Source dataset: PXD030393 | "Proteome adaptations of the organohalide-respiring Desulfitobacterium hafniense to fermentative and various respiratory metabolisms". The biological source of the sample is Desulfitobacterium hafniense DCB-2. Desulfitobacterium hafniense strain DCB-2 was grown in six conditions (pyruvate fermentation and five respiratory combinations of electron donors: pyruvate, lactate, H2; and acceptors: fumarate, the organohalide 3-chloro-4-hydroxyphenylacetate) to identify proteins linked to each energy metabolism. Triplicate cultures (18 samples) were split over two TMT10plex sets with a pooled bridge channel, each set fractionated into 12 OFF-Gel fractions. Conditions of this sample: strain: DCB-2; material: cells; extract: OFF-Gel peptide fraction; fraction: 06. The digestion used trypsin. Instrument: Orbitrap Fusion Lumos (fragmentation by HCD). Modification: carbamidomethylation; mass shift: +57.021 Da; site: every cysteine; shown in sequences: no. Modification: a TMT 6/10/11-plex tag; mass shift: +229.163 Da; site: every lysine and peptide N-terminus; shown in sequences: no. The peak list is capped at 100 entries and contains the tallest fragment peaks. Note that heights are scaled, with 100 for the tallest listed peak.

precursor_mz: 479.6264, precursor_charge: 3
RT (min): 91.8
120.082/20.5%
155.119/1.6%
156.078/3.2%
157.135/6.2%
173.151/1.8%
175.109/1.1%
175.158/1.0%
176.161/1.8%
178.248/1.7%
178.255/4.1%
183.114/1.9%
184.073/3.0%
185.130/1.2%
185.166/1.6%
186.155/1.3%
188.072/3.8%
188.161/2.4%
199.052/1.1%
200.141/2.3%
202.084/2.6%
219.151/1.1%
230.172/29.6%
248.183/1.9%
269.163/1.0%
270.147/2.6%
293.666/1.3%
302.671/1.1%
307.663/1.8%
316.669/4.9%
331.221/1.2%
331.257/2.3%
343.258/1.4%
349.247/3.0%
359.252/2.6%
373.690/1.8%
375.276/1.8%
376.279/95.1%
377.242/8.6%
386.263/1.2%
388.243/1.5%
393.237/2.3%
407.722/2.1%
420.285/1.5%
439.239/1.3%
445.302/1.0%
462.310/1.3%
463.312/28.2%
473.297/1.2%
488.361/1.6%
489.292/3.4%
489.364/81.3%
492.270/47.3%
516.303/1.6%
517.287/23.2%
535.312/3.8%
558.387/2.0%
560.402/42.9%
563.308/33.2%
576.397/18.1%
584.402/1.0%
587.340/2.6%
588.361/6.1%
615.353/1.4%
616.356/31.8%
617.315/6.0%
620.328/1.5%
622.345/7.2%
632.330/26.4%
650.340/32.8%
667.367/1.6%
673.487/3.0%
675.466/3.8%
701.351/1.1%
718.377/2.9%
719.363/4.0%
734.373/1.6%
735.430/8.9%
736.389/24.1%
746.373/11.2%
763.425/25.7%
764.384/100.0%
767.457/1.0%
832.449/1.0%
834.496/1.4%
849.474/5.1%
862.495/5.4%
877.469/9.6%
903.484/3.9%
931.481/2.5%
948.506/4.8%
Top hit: FDASNLAIK
Probability correct: 99%
Elemental formula: C60[13C]8H111N13[15N]2O18 | Theoretical neutral mass: 1435.8441 Da | Explained intensity: 70% | Bonds covered: 8 of 8 | Protein: Uncharacterized protein (Dhaf_0997, B8FYH0) | Protein positions: 92-100 | Protein's organism: Desulfitobacterium hafniense | Precursor neutral mass: 1435.857 Da
Fragment annotation: 120.082: imm(F), 157.135: int. LA-CO, 184.073: int. SN-H2O, 185.130: int. LA, 202.084: int. SN, 230.172: cleaved tag, 349.247: a1, 359.252: y1-NH3, 376.279: y1, 377.242: b1, 489.364: y2, 492.270: b2, 535.312: a3, 560.402: y3, 563.308: b3, 622.345: a4, 632.330: b4-H2O, 650.340: b4, 673.487: y4, 736.389: a5, 746.373: b5-H2O, 764.384: b5, 849.474: a6, 877.469: b6, 931.481: b7-NH3, 948.506: b7